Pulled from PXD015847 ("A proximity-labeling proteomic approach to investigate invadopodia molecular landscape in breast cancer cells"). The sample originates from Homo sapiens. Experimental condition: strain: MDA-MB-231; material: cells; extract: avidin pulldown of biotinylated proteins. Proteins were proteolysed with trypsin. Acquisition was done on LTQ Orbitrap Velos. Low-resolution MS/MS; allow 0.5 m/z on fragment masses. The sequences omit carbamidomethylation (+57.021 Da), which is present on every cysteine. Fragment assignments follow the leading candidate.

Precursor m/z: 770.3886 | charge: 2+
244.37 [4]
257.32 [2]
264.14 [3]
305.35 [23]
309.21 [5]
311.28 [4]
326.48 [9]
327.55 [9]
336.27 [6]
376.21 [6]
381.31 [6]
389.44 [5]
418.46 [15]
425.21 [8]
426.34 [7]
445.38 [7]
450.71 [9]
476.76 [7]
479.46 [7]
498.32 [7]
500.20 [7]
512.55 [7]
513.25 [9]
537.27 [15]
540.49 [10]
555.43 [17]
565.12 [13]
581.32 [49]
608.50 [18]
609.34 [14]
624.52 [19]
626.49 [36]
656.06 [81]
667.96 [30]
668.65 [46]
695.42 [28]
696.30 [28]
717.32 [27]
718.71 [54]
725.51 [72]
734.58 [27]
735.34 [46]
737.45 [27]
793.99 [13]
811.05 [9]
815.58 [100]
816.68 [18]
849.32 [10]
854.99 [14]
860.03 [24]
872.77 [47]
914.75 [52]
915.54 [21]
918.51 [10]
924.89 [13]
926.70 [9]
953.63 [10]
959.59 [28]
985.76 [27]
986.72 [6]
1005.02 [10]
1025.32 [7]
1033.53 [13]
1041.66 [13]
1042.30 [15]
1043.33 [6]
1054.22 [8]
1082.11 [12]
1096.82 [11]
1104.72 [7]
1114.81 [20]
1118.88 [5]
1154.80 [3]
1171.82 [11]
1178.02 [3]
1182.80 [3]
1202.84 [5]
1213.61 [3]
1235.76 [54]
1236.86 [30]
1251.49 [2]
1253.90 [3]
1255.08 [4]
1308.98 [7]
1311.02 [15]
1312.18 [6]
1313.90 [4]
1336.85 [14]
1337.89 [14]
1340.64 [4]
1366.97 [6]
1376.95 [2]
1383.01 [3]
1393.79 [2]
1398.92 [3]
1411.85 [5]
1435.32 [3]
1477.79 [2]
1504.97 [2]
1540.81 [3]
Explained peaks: [(305.35, "y(3) +TGK"), (418.46, "y(4) +L"), (581.32, "y(5) +Y"), (668.65, "y(6) +S"), (815.58, "y(7) +F"), (914.75, "y(8) +V"), (985.76, "y(9) +A"), (1114.81, "y(10) +E"), (1311.02, "y(12) +PV"), (656.06, "y(12)(2+)"), (555.43, "b(5)"), (626.49, "b(6) +A"), (725.51, "b(7) +V"), (872.77, "b(8) +F"), (959.59, "b(9) +S"), (1235.76, "b(11) +YL"), (1336.85, "b(12) +T"), (1393.79, "b(13) +G"), (1096.82, "y(10)-H2O"), (309.21, "b(3)-H2O"), (537.27, "b(5)-H2O"), (608.50, "b(6)-H2O"), (1104.72, "b(10)-H2O"), (816.68, "y(7)+i"), (986.72, "y(9)+i"), (1236.86, "b(11)+i"), (1312.18, "y(12)+i"), (1337.89, "b(12)+i")]
Putative IDs:
#1 (fo)-NSPVEAVFSYLTGK	0.90
Modifications: formylation on the N-terminus | Formula: C70H106N16O23 | Error: +0.6 ppm | Matched intensity: 52% | Cleavages seen: 11 of 13 | Protein match: Nuclear pore complex protein Nup98-Nup96 (NUP98, P52948) | Residues: 1328-1341 | Stretches of unproven order: N1-S2, P3-V4